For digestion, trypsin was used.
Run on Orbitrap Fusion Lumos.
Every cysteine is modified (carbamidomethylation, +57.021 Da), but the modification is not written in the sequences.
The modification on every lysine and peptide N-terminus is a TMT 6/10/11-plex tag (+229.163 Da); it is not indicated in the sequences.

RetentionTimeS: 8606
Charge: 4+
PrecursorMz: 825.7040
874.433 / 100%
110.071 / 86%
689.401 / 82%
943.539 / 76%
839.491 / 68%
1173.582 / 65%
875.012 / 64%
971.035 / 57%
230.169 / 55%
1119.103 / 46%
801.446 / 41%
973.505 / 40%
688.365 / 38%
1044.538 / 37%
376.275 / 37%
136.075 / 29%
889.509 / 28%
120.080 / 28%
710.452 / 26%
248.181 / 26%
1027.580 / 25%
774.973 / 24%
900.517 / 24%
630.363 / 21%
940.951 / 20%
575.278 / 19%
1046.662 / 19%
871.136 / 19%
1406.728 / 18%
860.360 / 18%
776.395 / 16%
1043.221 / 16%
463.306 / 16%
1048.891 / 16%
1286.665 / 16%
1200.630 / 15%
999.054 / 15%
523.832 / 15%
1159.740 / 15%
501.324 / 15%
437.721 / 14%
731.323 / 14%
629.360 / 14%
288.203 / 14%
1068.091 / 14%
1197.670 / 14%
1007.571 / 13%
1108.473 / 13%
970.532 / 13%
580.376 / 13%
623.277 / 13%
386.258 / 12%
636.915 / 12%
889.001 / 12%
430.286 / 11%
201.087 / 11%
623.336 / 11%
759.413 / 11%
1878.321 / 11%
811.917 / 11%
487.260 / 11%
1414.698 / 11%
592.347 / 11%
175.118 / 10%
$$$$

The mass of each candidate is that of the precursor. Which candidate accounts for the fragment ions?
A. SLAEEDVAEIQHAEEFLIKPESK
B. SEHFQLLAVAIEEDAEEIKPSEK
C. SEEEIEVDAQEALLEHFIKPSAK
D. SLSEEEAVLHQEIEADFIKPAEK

Option A.

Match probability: 99%
Peak identities: [(110.071, "imm. H"), (120.080, "imm. F"), (201.087, "internal AE"), (230.169, "cleaved tag"), (376.275, "y1"), (430.286, "b2"), (463.306, "y2"), (501.324, "b3"), (523.832, "y5 2+"), (580.376, "y6 2+"), (592.347, "y3"), (629.360, "y12 3+"), (630.363, "b4"), (636.915, "y7 2+"), (689.401, "y4"), (710.452, "y8 2+"), (759.413, "b5"), (774.973, "y9 2+"), (776.395, "b12 2+"), (811.917, "b13 2+"), (839.491, "y10 2+"), (871.136, "b19 3+"), (874.433, "b6"), (875.012, "y11 2+"), (940.951, "b15 2+"), (943.539, "y12 2+"), (973.505, "b7"), (999.054, "y13-NH3 2+"), (1007.571, "y13 2+"), (1044.538, "b8"), (1046.662, "y5"), (1159.740, "y6"), (1173.582, "b9"), (1286.665, "b10")]